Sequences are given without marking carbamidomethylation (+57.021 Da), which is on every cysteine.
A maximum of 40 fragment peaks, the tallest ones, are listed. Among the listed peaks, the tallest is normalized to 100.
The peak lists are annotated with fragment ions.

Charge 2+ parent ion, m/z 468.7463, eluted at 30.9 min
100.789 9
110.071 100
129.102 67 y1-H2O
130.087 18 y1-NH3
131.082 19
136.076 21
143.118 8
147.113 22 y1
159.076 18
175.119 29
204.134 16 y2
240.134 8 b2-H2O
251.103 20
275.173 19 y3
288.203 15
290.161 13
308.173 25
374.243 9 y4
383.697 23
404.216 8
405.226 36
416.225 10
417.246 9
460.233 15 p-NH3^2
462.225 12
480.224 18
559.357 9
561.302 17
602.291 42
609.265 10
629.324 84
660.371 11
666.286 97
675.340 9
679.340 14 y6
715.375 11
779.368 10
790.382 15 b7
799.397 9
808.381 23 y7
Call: KEW[+3.9949]DVAGK
Probability: 85%
PTMs: oxidation to kynurenine on W3
Molecular formula: C41H65N11O14
Monoisotopic mass: 935.4712 Da
Share of listed intensity explained: 24%
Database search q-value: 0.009
Precursor neutral mass: 935.478 Da

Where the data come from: The peptides result from digestion with trypsin. Fragmentation: HCD.